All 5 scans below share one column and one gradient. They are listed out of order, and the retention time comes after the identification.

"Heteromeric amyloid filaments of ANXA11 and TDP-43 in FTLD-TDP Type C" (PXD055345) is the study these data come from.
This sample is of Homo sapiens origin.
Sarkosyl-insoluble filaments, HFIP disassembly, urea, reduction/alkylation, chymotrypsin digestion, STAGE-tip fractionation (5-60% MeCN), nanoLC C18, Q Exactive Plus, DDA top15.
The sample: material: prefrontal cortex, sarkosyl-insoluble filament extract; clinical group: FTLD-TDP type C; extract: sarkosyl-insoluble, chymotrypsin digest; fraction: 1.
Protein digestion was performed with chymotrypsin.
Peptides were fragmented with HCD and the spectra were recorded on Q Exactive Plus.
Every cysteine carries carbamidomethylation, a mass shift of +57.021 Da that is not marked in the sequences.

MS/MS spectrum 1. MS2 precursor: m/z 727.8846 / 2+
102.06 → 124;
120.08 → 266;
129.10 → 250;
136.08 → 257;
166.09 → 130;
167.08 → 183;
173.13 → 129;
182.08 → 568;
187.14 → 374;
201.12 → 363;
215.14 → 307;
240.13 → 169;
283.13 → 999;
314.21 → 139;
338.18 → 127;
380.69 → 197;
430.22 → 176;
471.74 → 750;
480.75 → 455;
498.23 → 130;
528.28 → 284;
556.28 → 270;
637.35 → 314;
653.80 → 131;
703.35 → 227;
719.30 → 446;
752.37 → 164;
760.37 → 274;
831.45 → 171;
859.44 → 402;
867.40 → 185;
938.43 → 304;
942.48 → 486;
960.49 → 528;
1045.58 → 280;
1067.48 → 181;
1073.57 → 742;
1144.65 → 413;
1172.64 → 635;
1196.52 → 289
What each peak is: 182.08 is y1 +Y; 283.13 is y2 +T; 556.28 is b5; 703.35 is b6 +F; 760.37 is b7 +G; 380.69 is b7 2+; 859.44 is b8 +V; 430.22 is b8 2+; 960.49 is b9 +T; 480.75 is b9 2+; 1073.57 is b10 +L; 1172.64 is b11 +V; 637.35 is b12 2+ +T; 942.48 is b9-H2O; 471.74 is b9-H2O 2+; 528.28 is b10-H2O 2+; 831.45 is a8; 1045.58 is a10; 1144.65 is a11; 173.13 is int. VT-CO; 187.14 is int. TL-CO; 201.12 is int. VT; 215.14 is int. TL; 314.21 is int. VTL; 120.08 is F immonium; 136.08 is Y immonium
Candidate: RSSPQFGVTLVTY
Confidence in the match: 0.99
Eluted at 89.1 min

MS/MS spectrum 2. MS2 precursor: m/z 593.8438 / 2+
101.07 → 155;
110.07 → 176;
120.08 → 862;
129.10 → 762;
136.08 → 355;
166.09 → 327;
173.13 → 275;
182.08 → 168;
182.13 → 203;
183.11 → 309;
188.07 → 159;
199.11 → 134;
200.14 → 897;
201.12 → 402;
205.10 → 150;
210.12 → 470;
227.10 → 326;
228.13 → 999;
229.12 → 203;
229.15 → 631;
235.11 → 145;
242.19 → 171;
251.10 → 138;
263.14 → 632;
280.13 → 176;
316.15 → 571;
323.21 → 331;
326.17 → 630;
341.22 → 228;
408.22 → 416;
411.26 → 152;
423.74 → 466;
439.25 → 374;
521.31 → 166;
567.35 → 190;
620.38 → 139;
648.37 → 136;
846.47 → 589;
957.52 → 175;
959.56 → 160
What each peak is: 166.09 is y1 +F; 280.13 is y2 +N; 408.22 is y3 +K; 521.31 is y4 +I; 620.38 is y5 +V; 846.47 is y7 +PE; 423.74 is y7 2+; 959.56 is y8 +I; 228.13 is b2 +QV; 341.22 is b3 +I; 210.12 is b2-H2O; 323.21 is b3-H2O; 648.37 is b6-H2O; 101.07 is a1; 200.14 is a2; 199.11 is int. PE-CO; 201.12 is int. EV-CO; 227.10 is int. PE; 229.12 is int. EV; 242.19 is int. IK; 326.17 is int. PEV; 439.25 is int. VIPE; 567.35 is int. PEVIK; 120.08 is F immonium
Candidate: QVIPEVIKNF
Confidence in the match: 0.99
Eluted at 91.7 min

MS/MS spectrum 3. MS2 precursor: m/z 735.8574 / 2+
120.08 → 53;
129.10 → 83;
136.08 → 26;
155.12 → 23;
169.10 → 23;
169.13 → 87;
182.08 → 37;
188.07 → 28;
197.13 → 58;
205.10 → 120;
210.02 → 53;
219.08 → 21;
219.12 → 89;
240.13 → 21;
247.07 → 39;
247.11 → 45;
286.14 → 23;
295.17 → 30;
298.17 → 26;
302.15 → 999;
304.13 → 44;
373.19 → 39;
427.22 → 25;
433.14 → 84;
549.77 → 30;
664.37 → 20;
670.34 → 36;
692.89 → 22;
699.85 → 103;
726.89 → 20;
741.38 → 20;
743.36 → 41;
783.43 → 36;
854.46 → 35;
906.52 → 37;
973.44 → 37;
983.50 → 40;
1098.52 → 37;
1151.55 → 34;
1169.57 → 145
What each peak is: 205.10 is y1 +W; 302.15 is y2 +P; 373.19 is y3 +A; 197.13 is b2 +PV; 298.17 is b3 +T; 427.22 is b4 +E; 670.34 is b6 +KD; 783.43 is b7 +L; 854.46 is b8 +A; 983.50 is b9 +E; 1098.52 is b10 +D; 549.77 is b10 2+; 1169.57 is b11 +A; 1151.55 is b11-H2O; 169.13 is a2; 169.10 is int. AP
Candidate: PVTEKDLAEDAPW
Confidence in the match: 0.99
Eluted at 81.6 min

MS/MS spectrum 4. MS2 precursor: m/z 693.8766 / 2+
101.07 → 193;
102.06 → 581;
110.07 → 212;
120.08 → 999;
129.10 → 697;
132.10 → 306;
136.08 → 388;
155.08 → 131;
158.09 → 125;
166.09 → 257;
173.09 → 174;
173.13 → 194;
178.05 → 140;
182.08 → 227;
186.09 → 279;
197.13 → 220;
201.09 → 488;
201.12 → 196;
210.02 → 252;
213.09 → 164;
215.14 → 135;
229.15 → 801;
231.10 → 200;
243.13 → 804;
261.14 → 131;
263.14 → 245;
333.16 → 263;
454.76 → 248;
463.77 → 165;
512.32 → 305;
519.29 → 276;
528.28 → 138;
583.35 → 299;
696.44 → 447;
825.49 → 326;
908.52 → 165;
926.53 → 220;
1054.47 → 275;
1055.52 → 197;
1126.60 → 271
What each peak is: 132.10 is y1 +L; 261.14 is y2 +E; 512.32 is b5; 583.35 is b6 +A; 696.44 is b7 +I; 825.49 is b8 +E; 926.53 is b9 +T; 463.77 is b9 2+; 528.28 is b10 2+ +E; 1126.60 is b11 +A; 243.13 is y2-H2O; 908.52 is b9-H2O; 454.76 is b9-H2O 2+; 519.29 is b10-H2O 2+; 101.07 is Q immonium; 102.06 is E immonium
Candidate: KAQALAIETEAEL
Confidence in the match: 0.99
Eluted at 76.6 min

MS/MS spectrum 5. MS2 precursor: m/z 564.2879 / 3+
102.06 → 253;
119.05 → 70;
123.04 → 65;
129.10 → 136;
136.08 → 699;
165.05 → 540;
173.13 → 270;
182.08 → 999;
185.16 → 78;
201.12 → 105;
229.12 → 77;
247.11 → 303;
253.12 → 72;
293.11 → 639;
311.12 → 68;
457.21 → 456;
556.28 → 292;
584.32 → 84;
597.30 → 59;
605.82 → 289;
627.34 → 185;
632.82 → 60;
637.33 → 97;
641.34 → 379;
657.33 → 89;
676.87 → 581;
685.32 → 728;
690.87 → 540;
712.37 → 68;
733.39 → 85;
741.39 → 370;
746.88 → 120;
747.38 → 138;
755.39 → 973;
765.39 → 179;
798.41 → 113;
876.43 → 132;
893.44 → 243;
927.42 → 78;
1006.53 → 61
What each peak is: 182.08 is y1 +Y; 311.12 is y2 +E; 637.33 is y5 +RAV; 765.39 is y6 +Q; 893.44 is y7 +Q; 1006.53 is y8 +L; 457.21 is b4; 556.28 is b5 +V; 685.32 is b6 +E; 798.41 is b7 +L; 605.82 is b10 2+ +QQR; 641.34 is b11 2+ +A; 690.87 is b12 2+ +V; 755.39 is b13 2+ +E; 293.11 is y2-H2O; 597.30 is b10-NH3 2+; 632.82 is b11-NH3 2+; 746.88 is b13-NH3 2+; 657.33 is a6; 201.12 is int. VE-CO; 229.12 is int. VE; 102.06 is E immonium; 136.08 is Y immonium; 747.38 is b13-NH3 2+ M+1
Candidate: RNADVELQQRAVEY
Confidence in the match: 0.99
Eluted at 47.2 min